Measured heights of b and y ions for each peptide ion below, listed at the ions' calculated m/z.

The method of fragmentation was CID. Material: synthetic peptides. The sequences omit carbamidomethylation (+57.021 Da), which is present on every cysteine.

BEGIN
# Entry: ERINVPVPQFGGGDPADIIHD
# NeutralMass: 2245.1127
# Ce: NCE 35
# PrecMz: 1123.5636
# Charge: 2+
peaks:
384.188  4 <y(3)>; 497.272  10 <y(4)>; 513.278  3 <b(4)>; 612.299  10 <y(5)>; 619.338  2 <b(11)(2+)>; 647.849  9 <b(12)(2+)>; 709.399  1 <b(6)>; 780.389  98 <y(7)>
782.399  1 <b(15)(2+)>; 808.468  41 <b(7)>; 875.431  2 <b(17)(2+)>; 895.416  1 <y(8)>; 905.520  1 <b(8)>; 924.450  1 <y(18)(2+)>; 931.973  4 <b(18)(2+)>; 952.437  2 <y(9)>
988.515  5 <b(19)(2+)>; 1009.458  3 <y(10)>; 1033.579  8 <b(9)>; 1057.045  30 <b(20)(2+)>; 1059.042  10 <y(20)(2+)>; 1066.480  20 <y(11)>; 1180.647  8 <b(10)>; 1213.548  5 <y(12)>
1237.669  4 <b(11)>; 1294.690  2 <b(12)>; 1351.712  2 <b(13)>; 1438.660  48 <y(14)>; 1466.739  100 <b(14)>; 1634.828  17 <b(16)>; 1733.849  2 <y(17)>; 1749.855  14 <b(17)>
1847.892  2 <y(18)>; 1862.940  6 <b(18)>; 1960.976  2 <y(19)>; 1976.024  17 <b(19)>
END

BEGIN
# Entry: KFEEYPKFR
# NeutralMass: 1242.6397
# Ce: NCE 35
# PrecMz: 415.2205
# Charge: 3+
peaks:
225.645  1 <y(3)(2+)>; 274.171  11 <y(4)(2+)>; 322.187  4 <y(2)>; 355.703  28 <y(5)(2+)>; 405.213  1 <b(3)>; 420.224  4 <y(6)(2+)>; 450.282  3 <y(3)>; 484.745  9 <y(7)(2+)>
534.256  3 <b(4)>; 535.271  1 <b(8)(2+)>; 547.335  9 <y(4)>; 558.280  100 <y(8)(2+)>; 697.319  1 <b(5)>; 710.398  2 <y(5)>; 839.441  2 <y(6)>
END

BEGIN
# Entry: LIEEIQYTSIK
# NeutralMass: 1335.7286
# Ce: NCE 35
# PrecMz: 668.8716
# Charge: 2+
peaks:
227.175  18 <b(2)>; 260.197  3 <y(2)>; 347.229  23 <y(3)>; 356.218  7 <b(3)>; 426.745  1 <y(7)(2+)>; 448.277  24 <y(4)>; 485.261  21 <b(4)>; 555.787  13 <y(9)(2+)>
598.345  24 <b(5)>; 611.340  37 <y(5)>; 612.330  15 <y(10)(2+)>; 726.403  16 <b(6)>; 739.398  52 <y(6)>; 852.483  27 <y(7)>; 889.467  16 <b(7)>; 981.525  27 <y(8)>
990.514  18 <b(8)>; 1077.546  3 <b(9)>; 1110.568  100 <y(9)>; 1190.630  3 <b(10)>; 1223.652  2 <y(10)>
END

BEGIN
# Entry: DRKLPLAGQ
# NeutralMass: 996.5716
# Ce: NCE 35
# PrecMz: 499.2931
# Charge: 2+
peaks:
147.076  5 <y(1)>; 204.098  11 <y(2)>; 272.135  4 <b(2)>; 275.135  7 <y(3)>; 362.229  3 <b(6)(2+)>; 363.729  1 <y(7)(2+)>; 388.219  9 <y(4)>; 397.748  29 <b(7)(2+)>
400.230  7 <b(3)>; 426.259  22 <b(8)(2+)>; 441.780  100 <y(8)(2+)>; 485.272  62 <y(5)>; 513.314  34 <b(4)>; 598.356  6 <y(6)>; 610.367  4 <b(5)>; 723.451  22 <b(6)>
726.451  3 <y(7)>; 794.488  29 <b(7)>; 851.510  20 <b(8)>
END

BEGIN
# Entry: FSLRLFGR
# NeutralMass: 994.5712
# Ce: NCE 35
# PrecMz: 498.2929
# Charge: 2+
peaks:
175.119  25 <y(1)>; 232.140  25 <y(2)>; 235.108  18 <b(2)>; 324.701  13 <y(5)(2+)>; 348.192  2 <b(3)>; 379.209  48 <y(3)>; 381.243  42 <y(6)(2+)>; 424.759  28 <y(7)(2+)>
492.293  100 <y(4)>; 504.293  24 <b(4)>; 617.377  26 <b(5)>; 648.394  5 <y(5)>; 761.478  2 <y(6)>; 764.445  41 <b(6)>; 821.467  72 <b(7)>; 848.510  5 <y(7)>
END

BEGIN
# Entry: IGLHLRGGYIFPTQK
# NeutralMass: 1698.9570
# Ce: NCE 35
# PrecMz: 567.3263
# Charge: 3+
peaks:
171.113  1 <b(2)>; 237.140  2 <y(4)(2+)>; 275.171  3 <y(2)>; 284.197  2 <b(3)>; 310.674  5 <y(5)(2+)>; 345.724  7 <b(6)(2+)>; 367.216  2 <y(6)(2+)>; 376.219  4 <y(3)>
402.746  5 <b(8)(2+)>; 421.256  7 <b(4)>; 473.272  100 <y(4)>; 484.277  42 <b(9)(2+)>; 505.769  4 <y(9)(2+)>; 534.340  8 <b(5)>; 540.819  40 <b(10)(2+)>; 583.819  15 <y(10)(2+)>
614.353  53 <b(11)(2+)>; 620.340  34 <y(5)>; 640.362  35 <y(11)(2+)>; 662.880  5 <b(12)(2+)>; 690.441  2 <b(6)>; 708.891  90 <y(12)(2+)>; 713.404  16 <b(13)(2+)>; 733.424  11 <y(6)>
765.433  29 <y(13)(2+)>; 777.433  21 <b(14)(2+)>; 793.944  74 <y(14)(2+)>; 804.484  3 <b(8)>; 896.488  2 <y(7)>; 967.547  12 <b(9)>; 1010.531  3 <y(9)>; 1080.631  10 <b(10)>
1227.700  10 <b(11)>
END